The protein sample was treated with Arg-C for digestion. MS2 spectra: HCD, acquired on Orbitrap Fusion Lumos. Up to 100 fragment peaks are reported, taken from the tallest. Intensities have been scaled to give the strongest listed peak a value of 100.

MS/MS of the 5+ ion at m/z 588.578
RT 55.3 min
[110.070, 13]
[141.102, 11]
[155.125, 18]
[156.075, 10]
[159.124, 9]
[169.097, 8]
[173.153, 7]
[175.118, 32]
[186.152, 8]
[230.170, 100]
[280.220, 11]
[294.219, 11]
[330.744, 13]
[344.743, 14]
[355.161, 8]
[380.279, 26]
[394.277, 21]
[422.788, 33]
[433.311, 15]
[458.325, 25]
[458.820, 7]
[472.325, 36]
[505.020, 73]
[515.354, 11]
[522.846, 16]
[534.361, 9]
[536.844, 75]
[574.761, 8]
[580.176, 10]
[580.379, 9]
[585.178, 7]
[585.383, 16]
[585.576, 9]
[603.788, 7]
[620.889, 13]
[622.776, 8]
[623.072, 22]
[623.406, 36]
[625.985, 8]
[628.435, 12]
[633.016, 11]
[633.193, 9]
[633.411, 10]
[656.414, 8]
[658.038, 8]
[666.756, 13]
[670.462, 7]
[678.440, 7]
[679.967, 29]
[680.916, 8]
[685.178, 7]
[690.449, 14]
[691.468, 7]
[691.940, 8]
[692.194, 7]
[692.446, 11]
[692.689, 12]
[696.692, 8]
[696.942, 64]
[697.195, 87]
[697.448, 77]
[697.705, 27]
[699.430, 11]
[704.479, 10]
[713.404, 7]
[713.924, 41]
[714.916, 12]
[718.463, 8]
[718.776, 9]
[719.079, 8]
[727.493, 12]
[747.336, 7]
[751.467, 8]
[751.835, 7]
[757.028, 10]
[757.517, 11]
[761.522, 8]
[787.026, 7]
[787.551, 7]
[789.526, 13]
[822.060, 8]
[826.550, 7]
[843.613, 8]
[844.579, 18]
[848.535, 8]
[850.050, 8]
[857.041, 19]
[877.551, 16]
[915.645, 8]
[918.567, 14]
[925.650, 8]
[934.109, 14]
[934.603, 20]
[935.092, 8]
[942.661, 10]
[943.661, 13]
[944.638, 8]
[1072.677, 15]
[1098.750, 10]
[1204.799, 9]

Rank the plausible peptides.
(+229.16)-K(+229.16)TVGVEPAADGK(+229.16)GVVVVIK(+229.16)R
Certainty: confident, 99%

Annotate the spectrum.
230.170 cleaved tag; 536.844 b6²⁺; 505.020 y10³⁺; 713.924 b10²⁺; 623.406 y14³⁺ isotope; 472.325 b5²⁺; 422.788 b4²⁺; 175.118 y1; 623.072 y14³⁺; 394.277 b3²⁺; 934.603 y14²⁺ isotope; 844.579 b4; 585.383 p-NH3⁵⁺ isotope; 1072.677 b6; 934.109 y14²⁺; 344.743 b2²⁺; 620.889 b8²⁺; 628.435 y3-NH3; 727.493 y4-NH3; 294.219 b1²⁺; 515.354 y2-NH3; 699.430 b15³⁺; 757.028 y10²⁺; 1098.750 y8; 942.661 y6; 656.414 b9²⁺; 925.650 y6-NH3; 355.161 int. PAAD; 843.613 y5; 850.050 y12²⁺; 826.550 b4-H2O; 585.178 p-NH3⁵⁺; 787.551 b3; 670.462 b2-H2O